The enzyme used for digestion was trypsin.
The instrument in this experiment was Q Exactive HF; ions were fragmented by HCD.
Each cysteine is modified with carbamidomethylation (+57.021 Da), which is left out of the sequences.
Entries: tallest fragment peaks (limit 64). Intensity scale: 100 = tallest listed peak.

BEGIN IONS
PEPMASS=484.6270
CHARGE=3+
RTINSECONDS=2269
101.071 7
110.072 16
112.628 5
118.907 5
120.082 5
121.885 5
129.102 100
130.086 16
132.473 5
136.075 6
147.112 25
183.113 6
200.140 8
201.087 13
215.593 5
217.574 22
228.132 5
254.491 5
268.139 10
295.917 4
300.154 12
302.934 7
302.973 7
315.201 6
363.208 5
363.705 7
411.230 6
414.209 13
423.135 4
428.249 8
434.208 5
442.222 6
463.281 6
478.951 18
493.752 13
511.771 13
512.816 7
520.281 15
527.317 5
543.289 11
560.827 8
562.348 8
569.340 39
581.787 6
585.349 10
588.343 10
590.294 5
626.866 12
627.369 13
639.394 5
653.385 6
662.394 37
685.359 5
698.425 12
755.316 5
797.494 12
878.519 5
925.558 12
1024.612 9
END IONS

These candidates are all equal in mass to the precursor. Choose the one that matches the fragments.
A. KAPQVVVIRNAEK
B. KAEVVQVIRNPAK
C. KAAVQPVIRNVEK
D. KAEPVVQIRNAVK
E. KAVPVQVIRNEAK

Final answer: B, KAEVVQVIRNPAK.

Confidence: 99%
Peak labels: Imm-Q = 101.071; y1-H2O = 129.102; y1-NH3 = 130.086; y1 = 147.112; b2-NH3 = 183.113; b2 = 200.140; internal AE = 201.087; internal VQ = 228.132; internal AEV = 300.154; y3 = 315.201; b4-NH3 = 411.230; b4 = 428.249; y8(2+) = 463.281; prec-NH3(3+) = 478.951; y9(2+) = 512.816; b5 = 527.317; b10-NH3(2+) = 560.827; y10(2+) = 562.348; b10(2+) = 569.340; y5 = 585.349; y11(2+) = 626.866; y11(2+) iso1 = 627.369; b12(2+) = 653.385; y12(2+) = 662.394; y6 = 698.425; y7 = 797.494; y8 = 925.558; y9 = 1024.612